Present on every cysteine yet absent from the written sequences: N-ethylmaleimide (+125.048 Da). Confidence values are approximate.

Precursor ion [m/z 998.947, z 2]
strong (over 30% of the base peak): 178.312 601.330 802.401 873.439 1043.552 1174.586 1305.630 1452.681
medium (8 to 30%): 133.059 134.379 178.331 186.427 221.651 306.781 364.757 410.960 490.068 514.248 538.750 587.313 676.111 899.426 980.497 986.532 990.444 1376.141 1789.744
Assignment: WDDQFMMGLASNPETVR (0.99)
Formula: C86H129N23O28S2 | Backbone bonds with an ion: 8 of 16 | Precursor neutral mass: 1995.879 Da
Peak annotations:
- y5, 601.330
- y7, 802.401
- y8, 873.439
- y9, 986.532
- y10, 1043.552
- y11, 1174.586
- y12, 1305.630
- y13, 1452.681
- prec-NH3++, 990.444

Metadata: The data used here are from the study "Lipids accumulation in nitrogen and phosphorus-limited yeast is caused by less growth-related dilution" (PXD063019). Species in the dataset: Yarrowia lipolytica and Rhodotorula toruloides. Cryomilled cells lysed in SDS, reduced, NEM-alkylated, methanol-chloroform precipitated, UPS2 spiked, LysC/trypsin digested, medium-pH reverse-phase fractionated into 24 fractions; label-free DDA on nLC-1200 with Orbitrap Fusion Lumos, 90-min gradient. Enzyme used for proteolysis: trypsin. The experiment used HCD for fragmentation.